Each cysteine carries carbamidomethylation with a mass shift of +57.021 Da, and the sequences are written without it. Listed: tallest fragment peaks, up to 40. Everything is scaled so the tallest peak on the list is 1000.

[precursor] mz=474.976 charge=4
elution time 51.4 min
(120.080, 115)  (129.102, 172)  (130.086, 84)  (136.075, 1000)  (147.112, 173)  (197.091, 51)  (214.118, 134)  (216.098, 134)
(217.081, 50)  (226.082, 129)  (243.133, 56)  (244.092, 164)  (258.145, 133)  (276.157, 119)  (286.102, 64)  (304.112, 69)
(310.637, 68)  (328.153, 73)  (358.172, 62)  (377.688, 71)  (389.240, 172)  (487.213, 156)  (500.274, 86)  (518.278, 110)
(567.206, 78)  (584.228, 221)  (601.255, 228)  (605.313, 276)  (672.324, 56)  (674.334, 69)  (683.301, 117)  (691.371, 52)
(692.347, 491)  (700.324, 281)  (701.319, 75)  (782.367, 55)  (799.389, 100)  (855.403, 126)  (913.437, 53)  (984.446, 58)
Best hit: KDNENVVNEYSSELEK (99%)
Modified residues: none; Share of listed intensity explained: 89%; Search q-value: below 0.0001; Organism: Homo sapiens; Neutral mass: 1895.875 Da
Ions assigned: Imm-Y = 136.075, y6 = 692.347, b6 = 700.324, y5 = 605.313, b5 = 601.255, b5-NH3 = 584.228, y1 = 147.112, y1-H2O = 129.102, y3 = 389.240, internal NE = 244.092, b4 = 487.213, internal NE-CO = 216.098, internal NV = 214.118, y2-H2O = 258.145, internal NE-H2O = 226.082, y7 = 855.403, y2 = 276.157, b6-NH3 = 683.301, y4 = 518.278, b7 = 799.389, y4-H2O = 500.274, y1-NH3 = 130.086, internal SSE = 304.112, y6-H2O = 674.334, internal SSE-H2O = 286.102, b3 = 358.172, y8 = 984.446, internal EL = 243.133, b7-NH3 = 782.367, b8 = 913.437, internal SE = 217.081

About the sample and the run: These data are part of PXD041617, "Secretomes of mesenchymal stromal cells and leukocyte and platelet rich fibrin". Biological source: Homo sapiens. Sample details: material: L-PRF conditioned medium; extract: conditioned medium, 3 kDa ultrafiltration. The digestion used trypsin. Instrument: LTQ Orbitrap Elite, HCD.